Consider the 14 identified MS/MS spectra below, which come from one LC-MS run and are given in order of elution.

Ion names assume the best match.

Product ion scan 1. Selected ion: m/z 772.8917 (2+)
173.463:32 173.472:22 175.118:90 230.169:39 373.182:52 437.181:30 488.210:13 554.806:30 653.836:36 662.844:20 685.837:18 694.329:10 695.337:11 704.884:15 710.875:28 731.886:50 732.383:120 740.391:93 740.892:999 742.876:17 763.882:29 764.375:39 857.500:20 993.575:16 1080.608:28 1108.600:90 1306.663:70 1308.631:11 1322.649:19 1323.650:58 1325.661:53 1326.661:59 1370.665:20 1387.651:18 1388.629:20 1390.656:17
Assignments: 175.118: y1 +R, 437.181: y3 +M(ox)D, 993.575: b4, 1108.600: b5 +D, 554.806: b5^2, 1370.665: b7 +M(ox)D, 685.837: b7^2, 373.182: y3-64, 488.210: y4-64, 1306.663: b7-64, 1080.608: a5, 740.892: prec-64^2, 763.882: prec-18^2, 764.375: prec-17^2, 230.169: cleaved tag
What it could be:
- (tmt)-NYK(tmt)EDM(ox)DR - 0.90
Intensity explained: 68%
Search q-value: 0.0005
Protein match: Proteasome subunit alpha type (CTHT_0069850, G0SHF6)

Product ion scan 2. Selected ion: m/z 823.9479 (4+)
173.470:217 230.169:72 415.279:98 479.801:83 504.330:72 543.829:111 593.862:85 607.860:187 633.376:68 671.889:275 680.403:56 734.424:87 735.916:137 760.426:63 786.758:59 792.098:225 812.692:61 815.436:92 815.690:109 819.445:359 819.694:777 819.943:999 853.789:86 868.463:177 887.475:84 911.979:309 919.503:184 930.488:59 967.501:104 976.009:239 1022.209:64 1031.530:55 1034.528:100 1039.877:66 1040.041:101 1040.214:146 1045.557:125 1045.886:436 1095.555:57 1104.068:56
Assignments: 504.330: y2 +QK(tmt), 633.376: y3 +E, 734.424: y4 +T, 919.503: y6 +GQ, 1034.528: y7 +D, 760.426: y9^2 +QK(tmt), 868.463: y11^2 +SE, 911.979: y12^2 +S, 976.009: y13^2 +Q, 1040.041: y14^2 +Q, 1104.068: y15^2 +Q, 415.279: b3^2 +(tmt)-K(tmt)LE, 479.801: b4^2 +E, 543.829: b5^2 +Q, 607.860: b6^2 +Q, 671.889: b7^2 +Q, 735.916: b8^2 +Q, 887.475: b11^2 +SSE, 792.098: b14^3 +QK(tmt)D, 853.789: b16^3 +GQ, 930.488: b18^3 +TE, 967.501: y13-17^2, 1031.530: y14-17^2, 1095.555: y15-17^2, 819.445: prec-18^4, 819.694: prec-17^4, 230.169: cleaved tag, 819.943: prec-17^4 iso1
What it could be:
- (tmt)-K(tmt)LEEQQQQSSEQK(tmt)DGQTEQK(tmt) - 0.99
Intensity explained: 78%
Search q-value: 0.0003
Protein match: Putative chromatin structure remodeling complex protein (CTHT_0037900, G0S882)

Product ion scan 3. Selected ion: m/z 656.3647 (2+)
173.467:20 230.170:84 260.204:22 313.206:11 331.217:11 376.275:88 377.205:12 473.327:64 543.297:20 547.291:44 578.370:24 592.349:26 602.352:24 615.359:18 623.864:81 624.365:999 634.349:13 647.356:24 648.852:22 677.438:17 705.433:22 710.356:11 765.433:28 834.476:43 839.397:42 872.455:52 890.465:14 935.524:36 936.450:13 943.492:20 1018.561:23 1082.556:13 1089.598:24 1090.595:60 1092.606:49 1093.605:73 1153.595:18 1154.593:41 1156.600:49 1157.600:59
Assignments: 376.275: y1 +K(tmt), 592.349: y3 +TD, 705.433: y4 +I, 834.476: y5 +E, 935.524: y6 +T, 377.205: b1 +(tmt)-M(ox), 936.450: b6, 543.297: b3-64, 872.455: b6-64, 624.365: prec-64^2, 647.356: prec-18^2, 230.170: cleaved tag
What it could be:
- (tmt)-M(ox)TEITDK(tmt) - 0.90
Intensity explained: 61%
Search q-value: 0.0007
Protein match: RuvB-like helicase (CTHT_0006820, G0RYI5)

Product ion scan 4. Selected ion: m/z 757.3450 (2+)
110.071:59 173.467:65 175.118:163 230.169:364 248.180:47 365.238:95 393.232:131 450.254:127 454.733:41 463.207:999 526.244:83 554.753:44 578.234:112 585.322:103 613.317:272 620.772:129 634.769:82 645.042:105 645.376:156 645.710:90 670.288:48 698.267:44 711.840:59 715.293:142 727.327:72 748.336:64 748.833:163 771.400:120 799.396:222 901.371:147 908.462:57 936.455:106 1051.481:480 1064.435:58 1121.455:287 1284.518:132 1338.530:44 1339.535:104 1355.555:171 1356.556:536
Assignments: 175.118: y1 +R, 463.207: y4 +GC(cam)A, 578.234: y5 +D, 715.293: y6 +H, 901.371: y7 +W, 1064.435: y8 +Y, 1121.455: y9 +G, 393.232: b1 +(tmt)-Y, 450.254: b2 +G, 613.317: b3 +Y, 799.396: b4 +W, 936.455: b5 +H, 1051.481: b6 +D, 526.244: b6^2, 554.753: b7^2 +G, 634.769: b8^2 +C(cam), 670.288: b9^2 +A, 698.267: y6-17, 365.238: a1, 585.322: a3, 771.400: a4, 908.462: a5, 748.336: prec-18^2, 748.833: prec-17^2, 110.071: H immonium, 230.169: cleaved tag
What it could be:
- (tmt)-YGYWHDGC(cam)AR - 0.99
Intensity explained: 72%
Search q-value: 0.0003
Protein match: Carboxylic ester hydrolase (CTHT_0019650, G0S349)

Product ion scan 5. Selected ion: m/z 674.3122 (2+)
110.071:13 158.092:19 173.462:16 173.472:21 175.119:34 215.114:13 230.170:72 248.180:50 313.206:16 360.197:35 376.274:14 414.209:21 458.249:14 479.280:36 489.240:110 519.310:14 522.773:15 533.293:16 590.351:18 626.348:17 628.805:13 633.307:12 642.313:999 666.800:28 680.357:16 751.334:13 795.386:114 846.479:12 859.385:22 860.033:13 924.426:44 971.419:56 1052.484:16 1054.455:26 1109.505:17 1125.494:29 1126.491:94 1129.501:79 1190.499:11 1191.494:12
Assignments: 175.119: y1 +R, 360.197: y3 +QG, 489.240: y4 +E, 751.334: y6 +FD, 971.419: y8 +GY, 859.385: b5, 158.092: y1-17, 215.114: y2-17, 533.293: b3-64, 680.357: b4-64, 795.386: b5-64, 924.426: b6-64, 1052.484: b7-64, 1109.505: b8-64, 642.313: prec-64^2, 230.170: cleaved tag
What it could be:
- (tmt)-M(ox)GYFDEQGR - 0.90
Intensity explained: 73%
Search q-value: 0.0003
Protein match: Putative woronin body protein (CTHT_0014000, G0S1L2)

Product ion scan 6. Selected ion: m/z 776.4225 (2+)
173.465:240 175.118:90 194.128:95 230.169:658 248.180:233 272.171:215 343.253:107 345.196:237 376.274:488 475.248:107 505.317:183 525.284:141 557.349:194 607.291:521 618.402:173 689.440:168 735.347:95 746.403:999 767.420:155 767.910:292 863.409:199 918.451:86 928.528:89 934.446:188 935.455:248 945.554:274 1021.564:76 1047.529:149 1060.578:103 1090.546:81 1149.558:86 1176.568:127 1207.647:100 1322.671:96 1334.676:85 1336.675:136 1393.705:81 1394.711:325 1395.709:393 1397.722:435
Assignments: 376.274: y1 +K(tmt), 505.317: y2 +E, 618.402: y3 +L, 689.440: y4 +A, 945.554: y6 +QQ, 1060.578: y7 +D, 1207.647: y8 +F, 345.196: b1 +(tmt)-D, 607.291: b3 +FD, 735.347: b4 +Q, 863.409: b5 +Q, 934.446: b6 +A, 1047.529: b7 +L, 1176.568: b8 +E, 928.528: y6-17, 767.420: prec-18^2, 767.910: prec-17^2, 230.169: cleaved tag
What it could be:
- (tmt)-DFDQQALEK(tmt) - 0.99
Intensity explained: 48%
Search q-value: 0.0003
Protein match: non-specific serine/threonine protein kinase (CTHT_0031400, G0S4L2)

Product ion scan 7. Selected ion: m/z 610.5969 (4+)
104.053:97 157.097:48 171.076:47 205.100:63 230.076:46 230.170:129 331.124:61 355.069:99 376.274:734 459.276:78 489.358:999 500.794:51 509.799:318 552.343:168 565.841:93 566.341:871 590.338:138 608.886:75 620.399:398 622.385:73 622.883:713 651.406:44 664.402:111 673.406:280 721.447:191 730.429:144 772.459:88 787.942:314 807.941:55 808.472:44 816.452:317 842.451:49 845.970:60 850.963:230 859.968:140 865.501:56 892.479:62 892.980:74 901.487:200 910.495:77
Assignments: 376.274: y1 +K(tmt), 489.358: y2 +L, 620.399: y3 +M, 721.447: y4 +T, 808.472: y5 +S, 865.501: y6 +G, 459.276: b5^2, 509.799: b6^2 +T, 566.341: b7^2 +I, 622.883: b8^2 +I, 673.406: b9^2 +T, 730.429: b10^2 +N, 787.942: b11^2 +D, 816.452: b12^2 +G, 859.968: b13^2 +S, 910.495: b14^2 +T, 500.794: b6-18^2, 664.402: b9-18^2, 807.941: b12-17^2, 850.963: b13-18^2, 901.487: b14-18^2, 230.076: int. ND, 331.124: int. TND, 104.053: M immonium, 230.170: cleaved tag
What it could be:
- (tmt)-SGK(tmt)GETIITNDGSTMLK(tmt) - 0.99
Intensity explained: 85%
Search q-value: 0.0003
Protein match: T-complex protein 1 subunit delta (CTHT_0054460, G0SBR0)

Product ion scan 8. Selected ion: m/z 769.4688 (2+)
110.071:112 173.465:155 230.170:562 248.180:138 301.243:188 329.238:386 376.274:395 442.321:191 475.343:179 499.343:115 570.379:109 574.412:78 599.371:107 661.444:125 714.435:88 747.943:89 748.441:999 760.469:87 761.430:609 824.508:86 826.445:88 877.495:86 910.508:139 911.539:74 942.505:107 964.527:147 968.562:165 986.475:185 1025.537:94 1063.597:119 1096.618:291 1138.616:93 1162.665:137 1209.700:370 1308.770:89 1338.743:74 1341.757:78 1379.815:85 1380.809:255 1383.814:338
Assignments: 376.274: y1 +K(tmt), 475.343: y2 +V, 574.412: y3 +V, 661.444: y4 +S, 824.508: y5 +Y, 911.539: y6 +S, 968.562: y7 +G, 1096.618: y9 +GA, 1209.700: y10 +L, 329.238: b1 +(tmt)-V, 442.321: b2 +L, 499.343: b3 +G, 570.379: b4 +A, 714.435: b6 +GS, 877.495: b7 +Y, 964.527: b8 +S, 1063.597: b9 +V, 1162.665: b10 +V, 301.243: a1, 760.469: prec-18^2, 230.170: cleaved tag
What it could be:
- (tmt)-VLGAGSYSVVK(tmt) - 0.99
Intensity explained: 51%
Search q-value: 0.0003
Protein match: Calcium/calmodulin dependent protein kinase-like protein (CTHT_0016150, G0S266)

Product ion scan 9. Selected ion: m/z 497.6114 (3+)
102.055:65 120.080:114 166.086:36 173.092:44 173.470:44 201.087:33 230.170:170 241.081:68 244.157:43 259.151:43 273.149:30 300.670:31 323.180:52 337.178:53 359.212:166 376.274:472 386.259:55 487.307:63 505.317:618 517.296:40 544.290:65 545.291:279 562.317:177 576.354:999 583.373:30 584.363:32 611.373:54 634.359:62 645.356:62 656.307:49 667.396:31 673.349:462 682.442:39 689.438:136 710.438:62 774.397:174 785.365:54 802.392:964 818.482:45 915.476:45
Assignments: 376.274: y1 +K(tmt), 505.317: y2 +E, 576.354: y3 +A, 689.438: y4 +I, 818.482: y5 +E, 359.212: b1 +(tmt)-E, 545.291: b2 +W, 673.349: b3 +Q, 802.392: b4 +E, 915.476: b5 +I, 487.307: y2-18, 244.157: y2-18^2, 785.365: b4-17, 517.296: a2, 645.356: a3, 774.397: a4, 173.092: int. AE-28, 201.087: int. AE, 102.055: E immonium, 230.170: cleaved tag
What it could be:
- (tmt)-EWQEIAEK(tmt) - 0.99
Intensity explained: 81%
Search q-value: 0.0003
Protein match: Tyrosine--tRNA ligase (CTHT_0045260, G0S9B8)

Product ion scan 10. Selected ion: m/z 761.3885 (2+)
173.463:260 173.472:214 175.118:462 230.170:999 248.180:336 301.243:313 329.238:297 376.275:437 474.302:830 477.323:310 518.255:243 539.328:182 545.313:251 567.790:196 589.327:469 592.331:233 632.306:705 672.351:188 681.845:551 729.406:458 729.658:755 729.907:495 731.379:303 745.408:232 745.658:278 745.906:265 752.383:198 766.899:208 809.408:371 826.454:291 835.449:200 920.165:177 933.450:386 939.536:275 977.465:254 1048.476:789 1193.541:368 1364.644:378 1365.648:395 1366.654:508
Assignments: 175.118: y1 +R, 474.302: y4 +VSL, 589.327: y5 +D, 977.465: y8 +SWD, 1193.541: y10 +SE, 329.238: b1 +(tmt)-V, 545.313: b3 +SE, 933.450: b6 +SWD, 1048.476: b7 +D, 301.243: a1, 752.383: prec-18^2, 230.170: cleaved tag
What it could be:
- (tmt)-VSESWDDVSLR - 0.99
Intensity explained: 37%
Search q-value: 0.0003
Protein match: SH3 domain-containing protein (CTHT_0027230, G0S6X7)

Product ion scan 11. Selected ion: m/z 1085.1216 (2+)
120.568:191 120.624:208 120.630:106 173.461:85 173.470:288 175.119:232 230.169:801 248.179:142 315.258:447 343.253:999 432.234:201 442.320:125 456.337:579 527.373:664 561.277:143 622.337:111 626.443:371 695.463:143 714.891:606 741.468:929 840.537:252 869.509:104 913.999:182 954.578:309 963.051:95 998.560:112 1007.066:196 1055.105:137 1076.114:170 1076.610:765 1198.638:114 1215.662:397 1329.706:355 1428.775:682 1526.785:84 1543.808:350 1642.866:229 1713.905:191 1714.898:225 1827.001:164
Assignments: 175.119: y1 +R, 432.234: y3 +WA, 561.277: y4 +E, 1215.662: y8, 1329.706: y9 +N, 1428.775: y10 +V, 714.891: y10^2, 1543.808: y11 +D, 1642.866: y12 +V, 1713.905: y13 +A, 1827.001: y14 +I, 913.999: y14^2, 343.253: b1 +(tmt)-I, 456.337: b2 +I, 527.373: b3 +A, 626.443: b4 +V, 741.468: b5 +D, 840.537: b6 +V, 954.578: b7 +N, 869.509: b12^2, 1198.638: y8-17, 1526.785: y11-17, 315.258: a1, 1076.114: prec-18^2, 1076.610: prec-17^2, 230.169: cleaved tag, 1714.898: y13 iso1
What it could be:
- (tmt)-IIAVDVNPAK(tmt)EEWAR - 0.99
Intensity explained: 84%
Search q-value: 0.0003
Protein match: S-(hydroxymethyl)glutathione dehydrogenase (CTHT_0052630, G0SDQ6)

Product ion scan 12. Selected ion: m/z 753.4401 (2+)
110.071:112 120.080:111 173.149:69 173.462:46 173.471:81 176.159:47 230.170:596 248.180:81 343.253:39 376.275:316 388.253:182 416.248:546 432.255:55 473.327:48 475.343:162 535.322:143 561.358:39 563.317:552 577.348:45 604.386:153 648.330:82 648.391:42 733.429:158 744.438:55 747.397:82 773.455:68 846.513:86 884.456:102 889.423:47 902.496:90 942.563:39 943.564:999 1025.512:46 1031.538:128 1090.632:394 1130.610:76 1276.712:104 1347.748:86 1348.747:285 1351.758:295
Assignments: 376.275: y1 +K(tmt), 475.343: y2 +V, 604.386: y3 +E, 733.429: y4 +E, 846.513: y5 +L, 943.564: y6 +P, 1090.632: y7 +F, 416.248: b1 +(tmt)-W, 563.317: b2 +F, 773.455: b4 +PL, 902.496: b5 +E, 1031.538: b6 +E, 1130.610: b7 +V, 388.253: a1, 535.322: a2, 744.438: prec-18^2, 120.080: F immonium, 230.170: cleaved tag
What it could be:
- (tmt)-WFPLEEVK(tmt) - 0.99
Intensity explained: 72%
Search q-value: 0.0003
Protein match: NAD(+) diphosphatase (CTHT_0023570, G0S500)

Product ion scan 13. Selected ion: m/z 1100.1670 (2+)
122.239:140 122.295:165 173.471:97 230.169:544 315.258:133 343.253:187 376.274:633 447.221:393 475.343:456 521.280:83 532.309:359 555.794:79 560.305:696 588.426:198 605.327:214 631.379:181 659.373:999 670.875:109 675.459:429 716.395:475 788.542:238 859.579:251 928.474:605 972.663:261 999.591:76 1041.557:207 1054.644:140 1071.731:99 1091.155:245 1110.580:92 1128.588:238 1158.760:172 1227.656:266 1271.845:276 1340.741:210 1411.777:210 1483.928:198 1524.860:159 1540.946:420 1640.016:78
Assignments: 376.274: y1 +K(tmt), 475.343: y2 +V, 588.426: y3 +I, 675.459: y4 +S, 788.542: y5 +L, 859.579: y6 +A, 972.663: y7 +L, 1071.731: y8 +V, 1158.760: y9 +S, 1271.845: y10 +L, 1483.928: y12 +PD, 1540.946: y13 +G, 1640.016: y14 +V, 447.221: b2 +(tmt)-GC(cam), 560.305: b3 +I, 659.373: b4 +V, 716.395: b5 +G, 928.474: b7 +PD, 1041.557: b8 +L, 1128.588: b9 +S, 1227.656: b10 +V, 1340.741: b11 +L, 1411.777: b12 +A, 1524.860: b13 +L, 1110.580: b9-18, 532.309: a3, 631.379: a4, 1091.155: prec-18^2, 230.169: cleaved tag
What it could be:
- (tmt)-GC(cam)IVGPDLSVLALSIVK(tmt) - 0.90
Intensity explained: 87%
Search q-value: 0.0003
Protein match: 40S ribosomal protein S6 (CTHT_0005340, G0RY43)

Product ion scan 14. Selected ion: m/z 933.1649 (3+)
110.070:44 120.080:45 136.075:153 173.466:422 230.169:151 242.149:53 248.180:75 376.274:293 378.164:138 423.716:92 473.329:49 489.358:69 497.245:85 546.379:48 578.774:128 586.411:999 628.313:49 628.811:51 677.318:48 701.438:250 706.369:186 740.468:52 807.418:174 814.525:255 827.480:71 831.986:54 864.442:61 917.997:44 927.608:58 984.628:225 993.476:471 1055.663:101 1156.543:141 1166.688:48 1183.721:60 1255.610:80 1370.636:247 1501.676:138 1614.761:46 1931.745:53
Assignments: 376.274: y1 +K(tmt), 489.358: y2 +L, 586.411: y3 +P, 701.438: y4 +D, 814.525: y5 +L, 927.608: y6 +I, 984.628: y7 +G, 1055.663: y8 +A, 1183.721: y9 +Q, 706.369: b5, 807.418: b6 +T, 864.442: b7 +G, 993.476: b8 +E, 1156.543: b9 +Y, 1255.610: b10 +V, 1370.636: b11 +D, 1501.676: b12 +M, 1614.761: b13 +I, 1166.688: y9-17, 242.149: int. IQ, 378.164: int. YVD, 120.080: F immonium, 136.075: Y immonium, 230.169: cleaved tag
What it could be:
- (tmt)-GFNSATGEYVDMIQAGILDPLK(tmt) - 0.99
Intensity explained: 76%
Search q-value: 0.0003
Protein match: Mitochondrial heat shock protein 60-like protein (CTHT_0006080, G0RYB3)

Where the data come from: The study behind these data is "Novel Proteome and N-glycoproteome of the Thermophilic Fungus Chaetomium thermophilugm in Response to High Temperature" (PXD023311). Organism(s): Thermochaetoides thermophila. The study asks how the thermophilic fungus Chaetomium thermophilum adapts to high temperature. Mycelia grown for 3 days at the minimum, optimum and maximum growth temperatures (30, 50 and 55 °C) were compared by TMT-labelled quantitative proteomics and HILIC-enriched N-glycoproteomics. The protease here was trypsin. Fragment spectra were generated by HCD and measured on Q Exactive Plus.